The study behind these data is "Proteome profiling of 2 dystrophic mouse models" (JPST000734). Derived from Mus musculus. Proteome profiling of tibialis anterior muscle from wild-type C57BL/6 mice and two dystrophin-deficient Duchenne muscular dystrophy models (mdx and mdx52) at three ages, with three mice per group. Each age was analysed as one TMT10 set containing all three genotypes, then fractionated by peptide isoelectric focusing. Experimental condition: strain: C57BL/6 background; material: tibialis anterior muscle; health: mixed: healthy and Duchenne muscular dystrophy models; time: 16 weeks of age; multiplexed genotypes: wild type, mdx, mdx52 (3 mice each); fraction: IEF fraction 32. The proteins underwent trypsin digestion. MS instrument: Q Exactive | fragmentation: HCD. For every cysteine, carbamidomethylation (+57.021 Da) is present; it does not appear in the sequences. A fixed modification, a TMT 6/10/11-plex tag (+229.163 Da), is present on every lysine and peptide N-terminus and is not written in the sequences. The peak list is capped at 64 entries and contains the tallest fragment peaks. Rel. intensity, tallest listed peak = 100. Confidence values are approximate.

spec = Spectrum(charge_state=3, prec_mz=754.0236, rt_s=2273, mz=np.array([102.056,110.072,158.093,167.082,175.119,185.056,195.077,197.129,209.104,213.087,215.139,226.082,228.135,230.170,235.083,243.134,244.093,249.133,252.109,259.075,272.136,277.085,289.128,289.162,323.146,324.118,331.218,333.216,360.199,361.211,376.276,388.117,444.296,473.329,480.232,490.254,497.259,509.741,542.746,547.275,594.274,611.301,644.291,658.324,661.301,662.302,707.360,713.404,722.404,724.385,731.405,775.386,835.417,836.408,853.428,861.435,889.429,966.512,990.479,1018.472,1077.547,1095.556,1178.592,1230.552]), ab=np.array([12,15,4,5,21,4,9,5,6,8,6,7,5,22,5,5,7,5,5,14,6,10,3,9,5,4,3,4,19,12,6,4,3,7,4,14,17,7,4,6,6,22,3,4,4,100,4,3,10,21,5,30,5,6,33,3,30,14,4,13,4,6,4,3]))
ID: MEGDLNEM(+15.99)EIQ(+0.98)LNHANR (almost certain)
Modified residues: oxidation on M8 and deamidation on Q11; Chemical formula: C89[13C]4H151N26[15N]O34S2; Calculated mass: 2259.0463 Da; Mass error: +1.2 ppm; Matched intensity: 83%; Measured neutral mass: 2259.049 Da; Stretches of unproven order: none
Annotation:
175.12: y1
289.16: y2
360.20: y3
497.26: y4
249.13: y4++
611.30: y5
724.39: y6
853.43: y7
966.51: y8
1095.56: y9
361.21: b1
490.25: b2
547.28: b3
662.30: b4
775.39: b5
889.43: b6
1018.47: b7
158.09: y1-NH3
272.14: y2-NH3
480.23: y4-NH3
594.27: y5-NH3
707.36: y6-NH3
836.41: y7-NH3
1077.55: y9-H2O
1178.59: y10-CH4SO
644.29: b4-H2O
1230.55: b9-CH4SO
333.22: a1
861.44: a6
990.48: a7
209.10: HA internal
215.14: EI-CO internal
226.08: NE-H2O internal
228.14: LN internal
243.13: EI internal
244.09: NE internal
252.11: NH internal
259.08: EM(+15.99)-H2O internal
277.09: EM(+15.99) internal
323.15: NHA internal
102.06: imm E
110.07: imm H
230.17: intact tag